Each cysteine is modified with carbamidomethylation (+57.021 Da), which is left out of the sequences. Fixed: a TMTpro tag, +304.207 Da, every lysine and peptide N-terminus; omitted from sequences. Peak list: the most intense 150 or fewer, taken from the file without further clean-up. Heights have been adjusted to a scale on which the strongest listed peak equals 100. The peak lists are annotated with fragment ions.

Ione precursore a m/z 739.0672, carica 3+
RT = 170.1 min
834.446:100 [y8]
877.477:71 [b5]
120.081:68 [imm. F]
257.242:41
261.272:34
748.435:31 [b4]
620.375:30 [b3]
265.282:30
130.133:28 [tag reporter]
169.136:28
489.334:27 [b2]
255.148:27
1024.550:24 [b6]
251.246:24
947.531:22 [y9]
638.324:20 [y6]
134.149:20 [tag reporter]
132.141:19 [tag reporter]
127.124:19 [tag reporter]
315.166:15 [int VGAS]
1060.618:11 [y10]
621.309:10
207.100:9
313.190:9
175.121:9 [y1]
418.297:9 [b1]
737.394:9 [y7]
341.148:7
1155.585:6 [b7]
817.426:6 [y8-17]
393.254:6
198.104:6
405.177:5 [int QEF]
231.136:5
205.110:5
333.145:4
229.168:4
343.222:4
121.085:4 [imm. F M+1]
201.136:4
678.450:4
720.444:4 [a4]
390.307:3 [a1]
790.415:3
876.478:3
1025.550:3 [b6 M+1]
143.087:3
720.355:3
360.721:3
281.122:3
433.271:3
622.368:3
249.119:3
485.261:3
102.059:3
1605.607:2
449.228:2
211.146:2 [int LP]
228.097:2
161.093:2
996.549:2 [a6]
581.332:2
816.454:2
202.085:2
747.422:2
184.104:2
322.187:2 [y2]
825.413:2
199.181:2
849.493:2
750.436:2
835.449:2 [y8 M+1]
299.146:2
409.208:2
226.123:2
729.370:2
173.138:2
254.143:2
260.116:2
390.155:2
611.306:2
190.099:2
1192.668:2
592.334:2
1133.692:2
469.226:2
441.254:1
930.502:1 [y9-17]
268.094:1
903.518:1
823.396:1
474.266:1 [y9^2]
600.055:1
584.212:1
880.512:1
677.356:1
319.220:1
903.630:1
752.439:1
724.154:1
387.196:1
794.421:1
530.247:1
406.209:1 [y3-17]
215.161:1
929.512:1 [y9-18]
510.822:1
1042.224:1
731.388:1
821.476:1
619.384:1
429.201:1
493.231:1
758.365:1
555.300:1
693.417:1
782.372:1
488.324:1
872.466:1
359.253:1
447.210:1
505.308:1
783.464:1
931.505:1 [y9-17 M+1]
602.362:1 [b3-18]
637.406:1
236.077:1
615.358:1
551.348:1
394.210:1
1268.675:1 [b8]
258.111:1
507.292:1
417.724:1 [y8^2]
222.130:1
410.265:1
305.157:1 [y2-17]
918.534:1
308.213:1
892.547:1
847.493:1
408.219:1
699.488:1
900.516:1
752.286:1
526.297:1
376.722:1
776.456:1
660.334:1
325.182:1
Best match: LAMQEFMILPVGASTFR
Estimated probability: 99%
PTMs: only the fixed ones
Elemental formula: C95[13C]7H164N22[15N]2O26S2
Calculated monoisotopic mass: 2214.1866 Da
Precursor error: -3.1 ppm
Backbone bonds with an ion: 13 of 16
Measured neutral mass: 2214.180 Da
Residues whose order the peaks leave open: G12-T15

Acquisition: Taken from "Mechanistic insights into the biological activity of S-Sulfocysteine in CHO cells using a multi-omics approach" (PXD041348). The sample was sourced from Cricetulus griseus. Conditions of this sample: run type: fraction series; strain: CHO-K1 GS; material: cells; extract: tryptic peptides, high pH reversed-phase fraction; fraction: fraction 1. Digestion enzyme: trypsin. Data were collected on timsTOF Pro.